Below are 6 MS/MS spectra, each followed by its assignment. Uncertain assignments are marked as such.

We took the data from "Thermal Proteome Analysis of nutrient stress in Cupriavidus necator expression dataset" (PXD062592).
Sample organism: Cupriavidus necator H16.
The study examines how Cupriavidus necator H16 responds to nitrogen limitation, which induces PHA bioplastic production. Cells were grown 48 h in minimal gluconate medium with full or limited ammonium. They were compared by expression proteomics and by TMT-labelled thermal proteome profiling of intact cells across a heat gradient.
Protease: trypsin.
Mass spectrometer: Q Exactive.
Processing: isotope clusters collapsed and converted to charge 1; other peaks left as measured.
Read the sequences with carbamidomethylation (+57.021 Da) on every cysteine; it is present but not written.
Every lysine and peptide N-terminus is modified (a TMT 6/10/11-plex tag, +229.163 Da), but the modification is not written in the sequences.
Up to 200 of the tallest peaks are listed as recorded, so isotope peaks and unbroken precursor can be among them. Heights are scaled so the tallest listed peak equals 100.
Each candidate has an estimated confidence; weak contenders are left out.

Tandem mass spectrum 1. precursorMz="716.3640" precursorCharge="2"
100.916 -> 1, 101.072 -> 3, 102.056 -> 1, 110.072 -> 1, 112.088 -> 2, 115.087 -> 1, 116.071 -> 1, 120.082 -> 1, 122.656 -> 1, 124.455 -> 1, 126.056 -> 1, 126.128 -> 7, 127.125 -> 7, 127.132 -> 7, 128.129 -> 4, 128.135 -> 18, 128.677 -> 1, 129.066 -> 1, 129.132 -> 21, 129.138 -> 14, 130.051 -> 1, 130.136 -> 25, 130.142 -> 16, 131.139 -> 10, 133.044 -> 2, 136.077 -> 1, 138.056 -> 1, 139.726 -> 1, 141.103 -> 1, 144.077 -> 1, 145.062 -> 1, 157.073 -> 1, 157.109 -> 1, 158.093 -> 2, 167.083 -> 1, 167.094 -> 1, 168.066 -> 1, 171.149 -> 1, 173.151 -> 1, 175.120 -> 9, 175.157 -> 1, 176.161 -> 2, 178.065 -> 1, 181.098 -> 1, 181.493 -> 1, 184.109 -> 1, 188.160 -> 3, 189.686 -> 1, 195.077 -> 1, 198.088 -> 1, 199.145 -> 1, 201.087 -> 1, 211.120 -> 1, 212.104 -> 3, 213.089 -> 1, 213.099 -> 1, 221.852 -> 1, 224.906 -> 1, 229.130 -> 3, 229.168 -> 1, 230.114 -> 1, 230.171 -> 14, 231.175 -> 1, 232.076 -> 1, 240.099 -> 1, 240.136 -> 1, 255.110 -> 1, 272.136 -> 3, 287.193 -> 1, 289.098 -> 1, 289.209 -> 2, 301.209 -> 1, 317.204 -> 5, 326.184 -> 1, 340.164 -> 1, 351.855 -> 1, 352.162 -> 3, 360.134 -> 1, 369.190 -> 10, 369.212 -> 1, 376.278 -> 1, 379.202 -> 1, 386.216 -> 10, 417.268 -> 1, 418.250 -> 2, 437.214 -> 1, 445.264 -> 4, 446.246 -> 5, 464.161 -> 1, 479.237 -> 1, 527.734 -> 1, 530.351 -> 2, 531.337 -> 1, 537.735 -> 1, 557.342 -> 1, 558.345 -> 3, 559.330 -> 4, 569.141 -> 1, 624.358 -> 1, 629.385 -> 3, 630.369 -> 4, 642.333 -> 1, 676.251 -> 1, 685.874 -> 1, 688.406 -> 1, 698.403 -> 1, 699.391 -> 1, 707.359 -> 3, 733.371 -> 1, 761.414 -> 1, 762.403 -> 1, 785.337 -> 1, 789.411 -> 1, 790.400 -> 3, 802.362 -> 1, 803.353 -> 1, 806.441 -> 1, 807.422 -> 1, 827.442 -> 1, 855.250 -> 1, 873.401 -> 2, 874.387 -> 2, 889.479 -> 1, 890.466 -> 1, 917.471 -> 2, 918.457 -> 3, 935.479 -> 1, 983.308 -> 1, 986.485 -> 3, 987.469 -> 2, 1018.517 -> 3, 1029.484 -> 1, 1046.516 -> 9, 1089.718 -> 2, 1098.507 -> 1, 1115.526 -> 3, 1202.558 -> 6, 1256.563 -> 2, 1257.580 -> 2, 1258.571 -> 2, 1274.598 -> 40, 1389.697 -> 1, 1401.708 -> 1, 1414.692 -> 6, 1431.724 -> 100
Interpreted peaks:
175.120 y1 +R
386.216 y3 +PN
642.333 y5 +QQ
802.362 y6 +C
873.401 y7 +A
986.485 y8 +I
1115.526 y9 +Q[Deamidated]
317.204 b1 +S
446.246 b2 +Q[Deamidated]
559.330 b3 +I
630.369 b4 +A
790.400 b5 +C
918.457 b6 +Q
1046.516 b7 +Q
157.109 y1-H2O
158.093 y1-NH3
272.136 y2-NH3
369.190 y3-NH3
785.337 y6-NH3
1098.507 y9-NH3
1029.484 b7-NH3
289.209 a1
418.250 a2
531.337 a3
762.403 a5
890.466 a6
1018.517 a7
707.359 precursor-H2O 2+
1431.724 precursor
340.164 internal QPN
360.134 internal ACQ
101.072 immonium Q
112.088 immonium R-NH3
133.044 immonium C(cam)
230.171 whole tag
126.128 reporter ion
127.125 reporter ion
127.132 reporter ion
128.129 reporter ion
128.135 reporter ion
129.132 reporter ion
129.138 reporter ion
130.136 reporter ion
130.142 reporter ion
131.139 reporter ion
231.175 whole tag isotope
Call: SQ[Deamidated]IACQQPNR [very strong]
Formula: C55[13C]4H99N18[15N]O20S
Intensity explained: 70%
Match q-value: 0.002
Order taken from the database: P8-N9

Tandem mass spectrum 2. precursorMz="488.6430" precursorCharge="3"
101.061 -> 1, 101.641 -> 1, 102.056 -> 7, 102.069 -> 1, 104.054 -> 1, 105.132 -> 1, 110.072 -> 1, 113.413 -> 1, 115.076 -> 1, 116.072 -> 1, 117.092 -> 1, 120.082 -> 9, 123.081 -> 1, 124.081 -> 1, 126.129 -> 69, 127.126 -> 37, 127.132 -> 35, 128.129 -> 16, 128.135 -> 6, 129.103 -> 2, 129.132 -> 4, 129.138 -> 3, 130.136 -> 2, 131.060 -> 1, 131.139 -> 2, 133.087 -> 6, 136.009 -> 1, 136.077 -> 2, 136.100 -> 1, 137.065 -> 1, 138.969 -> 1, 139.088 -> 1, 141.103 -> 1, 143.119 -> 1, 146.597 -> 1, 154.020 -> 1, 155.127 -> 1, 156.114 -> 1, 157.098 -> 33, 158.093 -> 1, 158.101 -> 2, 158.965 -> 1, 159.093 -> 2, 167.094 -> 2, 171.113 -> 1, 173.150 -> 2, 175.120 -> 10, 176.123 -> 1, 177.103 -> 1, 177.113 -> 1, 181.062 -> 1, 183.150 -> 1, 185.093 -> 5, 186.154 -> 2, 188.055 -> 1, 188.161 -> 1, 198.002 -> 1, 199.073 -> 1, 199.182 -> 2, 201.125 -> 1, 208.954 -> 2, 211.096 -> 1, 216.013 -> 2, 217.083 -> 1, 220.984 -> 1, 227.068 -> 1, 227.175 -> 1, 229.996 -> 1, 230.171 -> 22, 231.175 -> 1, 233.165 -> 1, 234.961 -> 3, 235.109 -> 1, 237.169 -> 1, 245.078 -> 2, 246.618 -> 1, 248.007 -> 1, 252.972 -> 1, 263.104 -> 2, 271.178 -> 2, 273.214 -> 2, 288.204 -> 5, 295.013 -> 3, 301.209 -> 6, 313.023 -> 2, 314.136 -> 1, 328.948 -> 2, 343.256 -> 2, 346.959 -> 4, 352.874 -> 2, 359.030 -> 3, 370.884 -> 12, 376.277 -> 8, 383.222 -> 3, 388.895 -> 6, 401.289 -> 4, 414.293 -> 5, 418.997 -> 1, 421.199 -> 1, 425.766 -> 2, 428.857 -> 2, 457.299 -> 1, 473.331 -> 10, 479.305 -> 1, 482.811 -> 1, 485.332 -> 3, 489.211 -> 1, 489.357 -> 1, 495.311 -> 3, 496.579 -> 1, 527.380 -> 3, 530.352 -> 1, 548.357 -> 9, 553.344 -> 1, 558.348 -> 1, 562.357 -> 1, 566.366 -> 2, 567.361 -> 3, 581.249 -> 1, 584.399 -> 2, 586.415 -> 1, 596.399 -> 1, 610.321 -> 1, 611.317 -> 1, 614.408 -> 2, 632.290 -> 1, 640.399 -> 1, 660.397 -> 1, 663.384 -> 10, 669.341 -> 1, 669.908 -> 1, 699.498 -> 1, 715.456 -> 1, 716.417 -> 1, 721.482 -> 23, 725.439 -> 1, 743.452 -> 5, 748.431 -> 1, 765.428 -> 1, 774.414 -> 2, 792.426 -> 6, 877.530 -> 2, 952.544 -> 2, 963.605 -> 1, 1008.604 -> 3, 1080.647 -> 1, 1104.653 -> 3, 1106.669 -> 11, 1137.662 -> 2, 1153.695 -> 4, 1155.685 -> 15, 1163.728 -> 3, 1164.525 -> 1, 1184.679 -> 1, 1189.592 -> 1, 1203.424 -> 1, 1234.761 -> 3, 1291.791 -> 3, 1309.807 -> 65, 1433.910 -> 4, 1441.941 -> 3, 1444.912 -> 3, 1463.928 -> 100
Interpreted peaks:
376.277 y1 +K
473.331 y2 +P
237.169 y2 2+
586.415 y3 +L
699.498 y4 +I
425.766 y5 2+ +E[Cation:Na]
1163.728 y8 +ILS
301.209 b1 +A
414.293 b2 +I
527.380 b3 +L
614.408 b4 +S
765.428 b5 +E[Cation:Na]
596.399 b4-H2O
273.214 a1
1463.928 precursor
230.171 whole tag
126.129 reporter ion
127.126 reporter ion
127.132 reporter ion
128.129 reporter ion
128.135 reporter ion
129.132 reporter ion
129.138 reporter ion
130.136 reporter ion
131.139 reporter ion
231.175 whole tag isotope
Call: AILSEILPK with a sodium ion in place of a proton (+21.982 Da) (unlocalised) [weak]

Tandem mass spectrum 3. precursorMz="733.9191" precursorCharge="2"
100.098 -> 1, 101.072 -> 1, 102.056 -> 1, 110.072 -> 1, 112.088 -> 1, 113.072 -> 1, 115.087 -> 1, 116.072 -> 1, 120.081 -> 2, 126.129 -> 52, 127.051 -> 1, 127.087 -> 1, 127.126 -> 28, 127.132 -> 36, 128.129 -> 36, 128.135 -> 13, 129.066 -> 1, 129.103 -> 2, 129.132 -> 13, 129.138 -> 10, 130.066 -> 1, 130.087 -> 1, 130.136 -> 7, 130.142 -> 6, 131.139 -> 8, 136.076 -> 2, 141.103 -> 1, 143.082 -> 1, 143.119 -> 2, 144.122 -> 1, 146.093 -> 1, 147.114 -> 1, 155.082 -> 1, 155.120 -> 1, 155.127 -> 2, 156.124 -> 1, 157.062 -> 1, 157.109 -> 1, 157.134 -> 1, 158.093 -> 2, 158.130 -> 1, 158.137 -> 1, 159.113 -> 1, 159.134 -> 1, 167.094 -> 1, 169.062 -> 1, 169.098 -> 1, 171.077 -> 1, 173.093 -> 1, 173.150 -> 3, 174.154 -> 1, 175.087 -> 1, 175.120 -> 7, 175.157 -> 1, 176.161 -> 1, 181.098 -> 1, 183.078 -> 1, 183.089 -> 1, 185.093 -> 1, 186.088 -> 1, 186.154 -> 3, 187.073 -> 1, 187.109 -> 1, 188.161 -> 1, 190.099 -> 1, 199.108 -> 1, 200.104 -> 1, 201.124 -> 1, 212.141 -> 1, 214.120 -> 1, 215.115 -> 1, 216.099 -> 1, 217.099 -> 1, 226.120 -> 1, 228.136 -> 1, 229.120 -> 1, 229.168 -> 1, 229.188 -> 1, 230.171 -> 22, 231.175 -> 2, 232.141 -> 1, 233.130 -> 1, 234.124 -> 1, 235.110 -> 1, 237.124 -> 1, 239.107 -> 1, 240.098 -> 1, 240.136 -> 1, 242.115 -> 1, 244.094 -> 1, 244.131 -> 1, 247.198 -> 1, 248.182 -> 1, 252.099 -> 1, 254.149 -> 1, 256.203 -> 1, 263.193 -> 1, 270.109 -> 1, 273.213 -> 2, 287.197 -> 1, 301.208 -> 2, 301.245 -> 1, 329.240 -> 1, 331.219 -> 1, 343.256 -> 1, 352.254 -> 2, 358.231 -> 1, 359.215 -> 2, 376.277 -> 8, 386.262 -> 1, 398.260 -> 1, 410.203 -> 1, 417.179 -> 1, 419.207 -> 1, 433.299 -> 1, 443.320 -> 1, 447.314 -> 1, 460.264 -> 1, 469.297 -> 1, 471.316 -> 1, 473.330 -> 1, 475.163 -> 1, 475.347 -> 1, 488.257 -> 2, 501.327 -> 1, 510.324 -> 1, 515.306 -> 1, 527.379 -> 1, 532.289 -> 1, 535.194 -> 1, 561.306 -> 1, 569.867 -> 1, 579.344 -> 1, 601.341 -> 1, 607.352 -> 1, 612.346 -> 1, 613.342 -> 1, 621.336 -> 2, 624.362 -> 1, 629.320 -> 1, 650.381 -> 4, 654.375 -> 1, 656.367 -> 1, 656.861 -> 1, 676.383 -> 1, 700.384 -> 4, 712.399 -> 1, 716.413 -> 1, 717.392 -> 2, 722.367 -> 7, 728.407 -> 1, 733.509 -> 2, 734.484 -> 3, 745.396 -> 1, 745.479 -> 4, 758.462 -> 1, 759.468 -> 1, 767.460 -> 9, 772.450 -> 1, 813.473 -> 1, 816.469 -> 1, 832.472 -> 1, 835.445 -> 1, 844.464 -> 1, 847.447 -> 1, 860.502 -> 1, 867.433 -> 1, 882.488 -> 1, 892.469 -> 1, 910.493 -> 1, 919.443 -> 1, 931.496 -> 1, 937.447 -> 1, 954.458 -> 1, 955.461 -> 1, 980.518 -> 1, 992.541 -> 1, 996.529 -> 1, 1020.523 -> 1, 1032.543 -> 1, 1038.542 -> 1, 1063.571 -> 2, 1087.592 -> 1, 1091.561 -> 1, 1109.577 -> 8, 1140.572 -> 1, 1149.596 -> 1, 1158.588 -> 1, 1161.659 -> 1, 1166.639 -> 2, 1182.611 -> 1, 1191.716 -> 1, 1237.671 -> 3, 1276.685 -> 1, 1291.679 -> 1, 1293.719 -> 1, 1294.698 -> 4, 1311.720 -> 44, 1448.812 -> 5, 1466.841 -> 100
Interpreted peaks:
376.277 y1 +K
447.314 y2 +A
745.479 y5 +LGQ
882.488 y6 +D[Cation:Na]
996.529 y7 +N
1166.639 y9 +GL
301.208 b1 +A
358.231 b2 +G
471.316 b3 +L
722.367 b5 +ND[Cation:Na]
835.445 b6 +L
892.469 b7 +G
1020.523 b8 +Q
1091.561 b9 +A
273.213 a1
443.320 a3
992.541 a8
1063.571 a9
1466.841 precursor
101.072 immonium Q
230.171 whole tag
126.129 reporter ion
127.126 reporter ion
127.132 reporter ion
128.129 reporter ion
128.135 reporter ion
129.132 reporter ion
129.138 reporter ion
130.136 reporter ion
130.142 reporter ion
131.139 reporter ion
231.175 whole tag isotope
Call: AGLNDLGQAK with a sodium ion in place of a proton (+21.982 Da); the site is not settled [weak]

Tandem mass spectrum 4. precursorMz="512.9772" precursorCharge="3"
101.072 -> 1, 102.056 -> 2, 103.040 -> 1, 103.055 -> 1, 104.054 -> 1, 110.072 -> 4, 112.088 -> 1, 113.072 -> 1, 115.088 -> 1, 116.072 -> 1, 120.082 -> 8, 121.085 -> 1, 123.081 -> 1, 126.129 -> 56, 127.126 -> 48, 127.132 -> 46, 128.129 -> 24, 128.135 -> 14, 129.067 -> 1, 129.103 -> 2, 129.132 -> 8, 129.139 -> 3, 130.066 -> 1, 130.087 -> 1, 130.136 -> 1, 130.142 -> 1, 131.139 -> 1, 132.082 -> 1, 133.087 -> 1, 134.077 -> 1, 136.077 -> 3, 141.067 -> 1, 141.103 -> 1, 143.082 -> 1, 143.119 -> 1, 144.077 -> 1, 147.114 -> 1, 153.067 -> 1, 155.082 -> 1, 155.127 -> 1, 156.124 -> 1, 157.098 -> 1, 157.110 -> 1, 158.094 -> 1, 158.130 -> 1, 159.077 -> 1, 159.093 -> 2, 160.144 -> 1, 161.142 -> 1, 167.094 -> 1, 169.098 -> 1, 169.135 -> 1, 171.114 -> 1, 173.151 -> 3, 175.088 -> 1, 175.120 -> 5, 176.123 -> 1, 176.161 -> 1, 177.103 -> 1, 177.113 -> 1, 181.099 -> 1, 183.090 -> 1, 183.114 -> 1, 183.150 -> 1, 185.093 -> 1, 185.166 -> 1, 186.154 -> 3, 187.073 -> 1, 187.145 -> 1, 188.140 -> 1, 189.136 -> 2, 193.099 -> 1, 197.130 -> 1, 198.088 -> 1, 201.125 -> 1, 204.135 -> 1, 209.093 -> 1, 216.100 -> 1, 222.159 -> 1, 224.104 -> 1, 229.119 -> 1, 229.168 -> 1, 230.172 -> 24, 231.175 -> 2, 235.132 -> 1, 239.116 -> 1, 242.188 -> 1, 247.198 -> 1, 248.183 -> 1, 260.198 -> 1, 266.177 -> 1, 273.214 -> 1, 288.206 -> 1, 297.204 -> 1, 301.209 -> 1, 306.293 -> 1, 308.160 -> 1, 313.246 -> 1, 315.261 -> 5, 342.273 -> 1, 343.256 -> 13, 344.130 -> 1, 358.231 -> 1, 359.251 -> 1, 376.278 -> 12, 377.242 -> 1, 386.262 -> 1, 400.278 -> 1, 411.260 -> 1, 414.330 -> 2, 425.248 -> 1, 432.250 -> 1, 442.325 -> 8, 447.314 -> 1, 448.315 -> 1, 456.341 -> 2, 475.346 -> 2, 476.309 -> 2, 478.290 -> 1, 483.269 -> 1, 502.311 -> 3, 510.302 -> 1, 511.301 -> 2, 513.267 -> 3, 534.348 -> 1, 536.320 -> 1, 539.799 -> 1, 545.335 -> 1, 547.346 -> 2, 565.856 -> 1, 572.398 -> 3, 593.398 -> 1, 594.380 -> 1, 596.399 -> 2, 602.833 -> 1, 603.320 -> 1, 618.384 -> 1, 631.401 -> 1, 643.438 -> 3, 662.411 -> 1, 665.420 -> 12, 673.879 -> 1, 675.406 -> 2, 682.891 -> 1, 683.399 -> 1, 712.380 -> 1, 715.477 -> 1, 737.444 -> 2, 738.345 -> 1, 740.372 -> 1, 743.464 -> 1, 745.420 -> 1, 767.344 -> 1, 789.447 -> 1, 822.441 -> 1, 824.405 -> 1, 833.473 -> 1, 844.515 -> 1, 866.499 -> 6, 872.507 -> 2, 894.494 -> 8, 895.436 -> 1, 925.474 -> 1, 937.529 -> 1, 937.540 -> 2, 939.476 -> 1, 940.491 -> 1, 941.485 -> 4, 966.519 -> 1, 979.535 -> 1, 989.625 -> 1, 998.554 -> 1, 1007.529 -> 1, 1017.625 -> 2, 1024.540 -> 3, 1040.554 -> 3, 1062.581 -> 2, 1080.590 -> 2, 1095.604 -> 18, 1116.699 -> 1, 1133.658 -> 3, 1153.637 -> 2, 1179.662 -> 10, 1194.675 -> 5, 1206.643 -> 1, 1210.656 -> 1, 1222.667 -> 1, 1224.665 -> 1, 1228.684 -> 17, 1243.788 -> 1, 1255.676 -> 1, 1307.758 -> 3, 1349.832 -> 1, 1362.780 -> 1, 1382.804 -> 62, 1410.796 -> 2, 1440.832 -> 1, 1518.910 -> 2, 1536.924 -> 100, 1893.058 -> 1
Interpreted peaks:
376.278 y1 +K
475.346 y2 +V
572.398 y3 +P
643.438 y4 +A
998.554 y7 +GFE[Cation:Na]
1095.604 y8 +P
1194.675 y9 +V
343.256 b1 +L
442.325 b2 +V
596.399 b4 +PG
743.464 b5 +F
894.494 b6 +E[Cation:Na]
1062.581 b8 +AP
359.251 y1-NH3
315.261 a1
414.330 a2
715.477 a5
866.499 a6
1536.924 precursor
120.082 immonium F
230.172 whole tag
126.129 reporter ion
127.126 reporter ion
127.132 reporter ion
128.129 reporter ion
128.135 reporter ion
129.132 reporter ion
129.139 reporter ion
130.136 reporter ion
130.142 reporter ion
131.139 reporter ion
121.085 immonium F isotope
231.175 whole tag isotope
Call: LVPGFEAPVK with a sodium ion in place of a proton (+21.982 Da); the site is not settled [strong]

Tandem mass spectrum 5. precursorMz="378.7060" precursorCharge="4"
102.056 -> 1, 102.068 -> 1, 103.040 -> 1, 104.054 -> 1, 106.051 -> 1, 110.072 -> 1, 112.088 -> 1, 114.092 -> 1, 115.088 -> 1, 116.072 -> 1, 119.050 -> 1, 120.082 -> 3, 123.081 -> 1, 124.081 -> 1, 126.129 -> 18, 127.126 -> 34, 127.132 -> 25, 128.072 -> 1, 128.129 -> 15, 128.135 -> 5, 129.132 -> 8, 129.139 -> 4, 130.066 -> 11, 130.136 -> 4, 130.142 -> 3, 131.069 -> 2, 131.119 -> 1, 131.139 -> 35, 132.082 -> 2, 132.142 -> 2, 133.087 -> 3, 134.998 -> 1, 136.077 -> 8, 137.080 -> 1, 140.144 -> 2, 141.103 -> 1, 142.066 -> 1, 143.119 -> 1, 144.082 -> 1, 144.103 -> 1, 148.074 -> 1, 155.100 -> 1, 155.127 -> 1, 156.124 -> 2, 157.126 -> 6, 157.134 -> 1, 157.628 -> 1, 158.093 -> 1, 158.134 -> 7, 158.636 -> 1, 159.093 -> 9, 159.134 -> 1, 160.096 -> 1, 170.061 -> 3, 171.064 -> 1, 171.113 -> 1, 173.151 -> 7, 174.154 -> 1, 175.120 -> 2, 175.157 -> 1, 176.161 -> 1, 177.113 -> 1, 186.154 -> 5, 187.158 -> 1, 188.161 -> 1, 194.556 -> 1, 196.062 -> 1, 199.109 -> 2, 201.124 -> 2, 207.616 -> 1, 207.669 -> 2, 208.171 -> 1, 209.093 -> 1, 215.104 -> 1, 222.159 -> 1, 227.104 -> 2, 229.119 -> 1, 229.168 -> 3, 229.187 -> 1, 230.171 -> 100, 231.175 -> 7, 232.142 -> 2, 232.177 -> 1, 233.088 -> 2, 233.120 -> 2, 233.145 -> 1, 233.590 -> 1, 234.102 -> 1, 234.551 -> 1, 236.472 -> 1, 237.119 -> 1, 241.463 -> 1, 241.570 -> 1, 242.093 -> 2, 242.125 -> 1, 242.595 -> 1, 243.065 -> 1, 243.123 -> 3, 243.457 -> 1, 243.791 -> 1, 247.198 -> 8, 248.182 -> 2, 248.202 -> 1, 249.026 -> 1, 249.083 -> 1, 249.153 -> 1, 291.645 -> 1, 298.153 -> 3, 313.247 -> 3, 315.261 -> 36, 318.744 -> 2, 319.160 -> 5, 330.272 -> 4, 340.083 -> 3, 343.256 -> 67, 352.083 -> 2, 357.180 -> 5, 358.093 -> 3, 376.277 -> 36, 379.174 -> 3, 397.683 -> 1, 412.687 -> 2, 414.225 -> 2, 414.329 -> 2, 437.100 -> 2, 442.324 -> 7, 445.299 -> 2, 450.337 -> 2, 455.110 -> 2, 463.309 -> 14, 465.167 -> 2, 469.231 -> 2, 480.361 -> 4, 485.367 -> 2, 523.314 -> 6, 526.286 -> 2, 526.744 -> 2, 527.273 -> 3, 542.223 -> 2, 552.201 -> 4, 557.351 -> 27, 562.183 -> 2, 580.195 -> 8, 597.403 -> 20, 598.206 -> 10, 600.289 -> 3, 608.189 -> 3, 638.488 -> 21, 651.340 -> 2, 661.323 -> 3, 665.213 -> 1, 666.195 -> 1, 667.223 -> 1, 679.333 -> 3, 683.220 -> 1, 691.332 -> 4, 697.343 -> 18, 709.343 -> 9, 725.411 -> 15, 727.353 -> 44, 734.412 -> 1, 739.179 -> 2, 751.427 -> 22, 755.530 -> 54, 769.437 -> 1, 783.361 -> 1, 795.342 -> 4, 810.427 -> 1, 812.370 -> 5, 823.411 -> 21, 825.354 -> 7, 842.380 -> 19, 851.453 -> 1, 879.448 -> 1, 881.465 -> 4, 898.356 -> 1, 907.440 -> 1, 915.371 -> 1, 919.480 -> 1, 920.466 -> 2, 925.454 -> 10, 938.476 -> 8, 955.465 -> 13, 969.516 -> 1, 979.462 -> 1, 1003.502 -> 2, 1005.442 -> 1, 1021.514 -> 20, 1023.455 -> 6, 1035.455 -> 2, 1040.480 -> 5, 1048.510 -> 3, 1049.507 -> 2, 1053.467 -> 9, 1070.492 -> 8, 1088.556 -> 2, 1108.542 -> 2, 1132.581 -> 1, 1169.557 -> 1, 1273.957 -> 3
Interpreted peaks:
376.277 y1 +K
463.309 y2 +S
842.380 y5 +D[Cation:Ca]PE
955.465 y6 +I
1070.492 y7 +D
1169.557 y8 +V
343.256 b1 +I
442.324 b2 +V
557.351 b3 +D
823.411 b5 +ID[Cation:Ca]
920.466 b6 +P
445.299 y2-H2O
825.354 y5-NH3
412.687 y5-H2O 2+
469.231 y6-H2O 2+
1053.467 y7-NH3
526.744 y7-H2O 2+
315.261 a1
414.329 a2
102.056 immonium E
230.171 whole tag
126.129 reporter ion
127.126 reporter ion
127.132 reporter ion
128.129 reporter ion
128.135 reporter ion
129.132 reporter ion
129.139 reporter ion
130.136 reporter ion
130.142 reporter ion
131.139 reporter ion
132.142 reporter ion isotope
231.175 whole tag isotope
232.177 whole tag 2nd isotope
Call: IVDIDPESK with a calcium ion in place of two protons (+37.947 Da); the site is not settled [strong]

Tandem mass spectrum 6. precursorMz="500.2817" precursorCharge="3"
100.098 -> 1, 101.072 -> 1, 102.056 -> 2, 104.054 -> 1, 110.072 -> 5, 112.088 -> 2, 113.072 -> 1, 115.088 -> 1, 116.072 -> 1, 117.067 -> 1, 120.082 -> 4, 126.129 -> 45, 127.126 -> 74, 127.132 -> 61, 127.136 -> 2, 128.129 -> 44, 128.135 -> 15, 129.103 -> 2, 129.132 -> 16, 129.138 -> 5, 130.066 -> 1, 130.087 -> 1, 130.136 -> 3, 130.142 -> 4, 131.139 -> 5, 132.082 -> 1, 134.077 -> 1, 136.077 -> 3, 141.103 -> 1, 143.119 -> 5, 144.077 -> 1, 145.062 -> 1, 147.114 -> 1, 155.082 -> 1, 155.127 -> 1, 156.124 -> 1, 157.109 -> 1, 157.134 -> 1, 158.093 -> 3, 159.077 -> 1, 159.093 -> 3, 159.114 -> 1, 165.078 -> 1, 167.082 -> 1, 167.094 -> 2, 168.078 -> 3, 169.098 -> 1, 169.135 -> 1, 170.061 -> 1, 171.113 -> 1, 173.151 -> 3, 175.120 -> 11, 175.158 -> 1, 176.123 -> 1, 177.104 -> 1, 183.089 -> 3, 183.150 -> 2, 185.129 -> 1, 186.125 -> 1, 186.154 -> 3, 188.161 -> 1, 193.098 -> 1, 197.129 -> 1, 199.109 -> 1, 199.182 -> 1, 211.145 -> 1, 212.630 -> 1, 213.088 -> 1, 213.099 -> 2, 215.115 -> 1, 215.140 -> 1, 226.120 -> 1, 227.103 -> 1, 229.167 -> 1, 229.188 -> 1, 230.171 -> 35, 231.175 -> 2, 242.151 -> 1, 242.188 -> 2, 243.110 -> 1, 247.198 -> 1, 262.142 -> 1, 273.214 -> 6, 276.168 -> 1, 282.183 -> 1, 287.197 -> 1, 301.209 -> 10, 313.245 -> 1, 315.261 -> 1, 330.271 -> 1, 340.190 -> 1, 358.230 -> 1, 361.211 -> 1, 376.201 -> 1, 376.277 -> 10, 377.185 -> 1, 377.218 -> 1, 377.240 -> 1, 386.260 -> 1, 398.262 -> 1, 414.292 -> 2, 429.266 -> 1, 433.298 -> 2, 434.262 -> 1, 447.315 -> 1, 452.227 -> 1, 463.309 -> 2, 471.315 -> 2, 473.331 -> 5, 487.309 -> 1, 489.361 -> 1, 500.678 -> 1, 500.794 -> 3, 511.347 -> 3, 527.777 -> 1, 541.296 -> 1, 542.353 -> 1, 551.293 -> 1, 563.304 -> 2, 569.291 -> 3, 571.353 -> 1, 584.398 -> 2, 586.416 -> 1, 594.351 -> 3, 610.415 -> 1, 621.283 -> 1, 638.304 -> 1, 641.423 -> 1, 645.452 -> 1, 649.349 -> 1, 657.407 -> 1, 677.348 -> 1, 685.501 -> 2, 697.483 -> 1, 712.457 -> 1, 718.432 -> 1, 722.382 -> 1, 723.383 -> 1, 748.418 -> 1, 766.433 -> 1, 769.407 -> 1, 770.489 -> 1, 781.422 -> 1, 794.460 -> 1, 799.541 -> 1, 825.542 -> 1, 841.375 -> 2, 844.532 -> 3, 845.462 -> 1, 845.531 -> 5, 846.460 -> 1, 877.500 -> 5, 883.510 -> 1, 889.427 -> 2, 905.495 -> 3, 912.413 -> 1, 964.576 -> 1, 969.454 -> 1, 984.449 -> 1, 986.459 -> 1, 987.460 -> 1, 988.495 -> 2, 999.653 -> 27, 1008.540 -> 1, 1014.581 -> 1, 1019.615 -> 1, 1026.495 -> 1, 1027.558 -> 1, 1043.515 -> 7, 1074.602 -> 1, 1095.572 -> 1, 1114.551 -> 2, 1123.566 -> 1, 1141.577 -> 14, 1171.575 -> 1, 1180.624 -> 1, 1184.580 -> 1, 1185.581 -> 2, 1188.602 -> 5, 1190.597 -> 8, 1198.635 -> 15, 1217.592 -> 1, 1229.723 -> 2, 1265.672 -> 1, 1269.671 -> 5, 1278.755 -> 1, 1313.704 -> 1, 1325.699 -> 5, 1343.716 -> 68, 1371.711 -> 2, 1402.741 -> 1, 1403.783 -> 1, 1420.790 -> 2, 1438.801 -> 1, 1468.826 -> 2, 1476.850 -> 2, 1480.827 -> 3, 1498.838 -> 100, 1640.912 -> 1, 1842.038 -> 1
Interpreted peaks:
376.277 y1 +K
463.309 y2 +S
594.351 y3 +M
889.427 y6 +SGE[Cation:Na]
988.495 y7 +V
551.293 y8 2+ +L
1198.635 y9 +P
301.209 b1 +A
398.262 b2 +P
511.347 b3 +L
610.415 b4 +V
905.495 b7 +SGE[Cation:Na]
1123.566 b9 +MS
1180.624 y9-H2O
273.214 a1
877.500 a7
1095.572 a9
1498.838 precursor
104.054 immonium M
230.171 whole tag
126.129 reporter ion
127.126 reporter ion
127.132 reporter ion
127.136 reporter ion
128.129 reporter ion
128.135 reporter ion
129.132 reporter ion
129.138 reporter ion
130.136 reporter ion
130.142 reporter ion
131.139 reporter ion
231.175 whole tag isotope
Call: APLVSGEMSK, carrying a sodium ion in place of a proton (+21.982 Da) at an undetermined site [weak]